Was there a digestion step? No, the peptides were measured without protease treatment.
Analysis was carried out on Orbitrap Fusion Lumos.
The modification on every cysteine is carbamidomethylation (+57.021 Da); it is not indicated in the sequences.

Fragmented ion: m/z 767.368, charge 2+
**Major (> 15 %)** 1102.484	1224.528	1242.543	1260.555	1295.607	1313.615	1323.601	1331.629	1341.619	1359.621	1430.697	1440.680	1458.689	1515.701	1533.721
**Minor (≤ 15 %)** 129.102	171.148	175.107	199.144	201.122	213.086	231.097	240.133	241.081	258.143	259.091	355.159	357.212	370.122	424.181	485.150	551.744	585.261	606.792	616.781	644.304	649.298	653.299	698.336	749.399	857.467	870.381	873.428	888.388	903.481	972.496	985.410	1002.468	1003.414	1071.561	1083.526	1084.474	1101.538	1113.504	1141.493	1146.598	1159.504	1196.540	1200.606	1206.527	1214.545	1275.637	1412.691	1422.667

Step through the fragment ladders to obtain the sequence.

The precursor at m/z 767.368, charge 2+, has a neutral mass of 1532.721 Da.

y series, reading in from the C-terminus, initial value water plus a proton (19.018):
y ion 175.107: +156.089 = a gap consistent with R, or G + V
y ion 903.481: +728.374 = unidentified residues
y ion 1146.598: +243.117 = a gap consistent with D + K, or G + W, or R + S
y ion 1275.637: +129.039 = E
Difference between MH+ and the last y ion: 258.09 = tentatively E + E

b-ion series, N-terminus onward, starting at 1.007 (a proton):
b2 259.091: +258.084 = tentatively E + E
b ion 888.388: +629.297 = unidentified residues
b ion 1003.414: +115.026 = D
b ion 1102.484: +99.070 = V
b ion 1159.504: +57.020 = G
b ion 1260.555: +101.051 = T
b ion 1359.621: +99.066 = V
b ion 1458.689: +99.068 = V
From: last b ion; to: whole peptide (MH+ - H2O); difference: 57.03 = G

b 888.388 plus y 903.481 differs from the neutral mass plus two protons by 257.13 = a gap consistent with A + W, or E + K, or R + T

The steps fix {258.084}E{243.117}{257.13}DVGTVVG, where a mass stands for residues that they leave open.

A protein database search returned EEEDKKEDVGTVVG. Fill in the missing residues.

258.084 Da is EE, whose residues add up to 258.085.
243.117 Da is DK, whose residues add up to 243.122.
257.13 Da is KE, whose residues add up to 257.138.
Its calculated mass is 1532.721 Da, and the precursor gives 1532.721.

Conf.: 0.99
Ions assigned: 171.148 -> VV-CO internal; 175.107 -> y2+; 199.144 -> VV internal; 201.122 -> TV internal; 231.097 -> a2+; 240.133 -> KE-H2O internal; 241.081 -> b2-H2O+; 258.143 -> KE internal; 259.091 -> b2+; 357.212 -> y4-H2O+; 370.122 -> b3-H2O+; 485.150 -> b4-H2O+; 551.744 -> b9++; 870.381 -> b7-H2O+; 888.388 -> b7+; 903.481 -> y9+; 985.410 -> b8-H2O+; 1003.414 -> b8+; 1084.474 -> b9-H2O+; 1102.484 -> b9+; 1141.493 -> b10-H2O+; 1146.598 -> y11+; 1159.504 -> b10+; 1242.543 -> b11-H2O+; 1260.555 -> b11+; 1275.637 -> y12+; 1331.629 -> a12+; 1341.619 -> b12-H2O+; 1359.621 -> b12+; 1430.697 -> a13+; 1440.680 -> b13-H2O+; 1458.689 -> b13+; 1533.721 -> prec+